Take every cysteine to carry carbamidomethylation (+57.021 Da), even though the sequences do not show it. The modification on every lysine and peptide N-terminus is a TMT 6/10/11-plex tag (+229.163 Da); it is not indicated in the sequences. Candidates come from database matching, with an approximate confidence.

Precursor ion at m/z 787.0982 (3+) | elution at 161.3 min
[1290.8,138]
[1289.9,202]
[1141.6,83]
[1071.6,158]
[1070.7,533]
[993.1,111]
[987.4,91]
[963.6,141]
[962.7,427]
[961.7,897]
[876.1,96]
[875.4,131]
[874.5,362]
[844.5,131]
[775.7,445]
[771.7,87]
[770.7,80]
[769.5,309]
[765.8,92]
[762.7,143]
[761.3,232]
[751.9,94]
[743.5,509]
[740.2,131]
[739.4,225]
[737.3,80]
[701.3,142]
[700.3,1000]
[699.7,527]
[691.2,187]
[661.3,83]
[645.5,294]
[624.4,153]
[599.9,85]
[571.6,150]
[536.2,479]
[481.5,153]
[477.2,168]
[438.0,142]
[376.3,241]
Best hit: IFSIALSPCAPSFDFTK
Posterior probability: 99%
Modified residues: only the fixed ones
Calculated mass: 2358.2699 Da
Precursor mass error: +1.2 ppm
Matched intensity: 67%
Backbone bonds with an ion: 9 of 16
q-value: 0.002
Cleavage: one end was not made by the enzyme
Order taken from the database: I1-L6, P8-C9, P11-S12
Explained peaks:
376.3	y1+
438.0	b6++
477.2	y2+
481.5	b7++
536.2	y7++
571.6	y8++
624.4	y3+
645.5	b10++
700.3	y10++
737.3	b12++
739.4	y4+
743.5	y11++
874.5	b6+
875.4	b6+ iso1
961.7	b7+
962.7	b7+ iso1
1070.7	y7+
1071.6	y7+ iso1
1141.6	y8+
1289.9	b10+
1290.8	b10+ iso1

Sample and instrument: Material from Paratrimastix pyriformis was analysed. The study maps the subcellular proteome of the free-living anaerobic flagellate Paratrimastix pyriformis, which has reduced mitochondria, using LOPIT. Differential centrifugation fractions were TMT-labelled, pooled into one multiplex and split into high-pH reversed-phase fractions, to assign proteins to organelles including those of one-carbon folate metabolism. Conditions of this sample: material: cells; tmt channels: differential centrifugation subcellular fractions (LOPIT). Proteins were subjected to digestion with trypsin. The fragmentation method was CID, and the measurements were made on Orbitrap Fusion. MS2 resolution: low (0.5 m/z tolerance).